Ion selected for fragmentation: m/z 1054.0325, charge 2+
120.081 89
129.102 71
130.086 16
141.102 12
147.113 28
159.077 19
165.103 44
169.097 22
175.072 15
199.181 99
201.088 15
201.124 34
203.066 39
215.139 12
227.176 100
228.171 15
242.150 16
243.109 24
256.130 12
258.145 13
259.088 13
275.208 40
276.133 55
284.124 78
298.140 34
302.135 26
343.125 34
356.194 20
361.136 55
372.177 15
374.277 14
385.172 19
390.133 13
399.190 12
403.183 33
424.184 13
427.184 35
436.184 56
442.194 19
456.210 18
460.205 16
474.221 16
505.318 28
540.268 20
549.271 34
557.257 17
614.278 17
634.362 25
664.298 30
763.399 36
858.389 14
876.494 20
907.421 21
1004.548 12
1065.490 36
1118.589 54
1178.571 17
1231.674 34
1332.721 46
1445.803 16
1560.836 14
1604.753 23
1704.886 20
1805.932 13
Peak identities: 284.124: b3-18; 129.102: y1-18; 361.136: int(TGSD); 1118.589: y9; 1332.721: y11; 275.208: y2; 203.066: b2; 763.399: y6; 1231.674: y10; 403.183: b4; 147.113: y1; 505.318: y4; 302.135: b3; 634.362: y5; 876.494: y7; 356.194: int(INQ); 1704.886: y15; 385.172: b4-18; 442.194: b5-18; 130.086: y1-17; 1445.803: y12; 460.205: b5; 175.072: a2; 372.177: int(IEE); 858.389: b9-18; 374.277: y3; 1560.836: y13; 390.133: int(EEM); 258.145: int(VTG); 1805.932: y16; 1004.548: y8
Top candidate: DSVTGSDLTINQIEEMVKK - very high
Theoretical neutral mass: 2106.0515 Da
Precursor error: -0.5 ppm
Matched intensity: 46%
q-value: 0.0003
Taxon: Treponema denticola
Measured neutral mass: 2106.050 Da
Residues whose order the peaks leave open: D1-S2

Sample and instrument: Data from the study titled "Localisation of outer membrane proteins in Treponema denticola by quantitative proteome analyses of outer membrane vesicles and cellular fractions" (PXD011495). The sample comes from Treponema denticola ATCC 35405. Conditions of this sample: strain: ATCC 35405. The digesting enzyme was trypsin. Note that the data were acquired on Q Exactive with HCD fragmentation.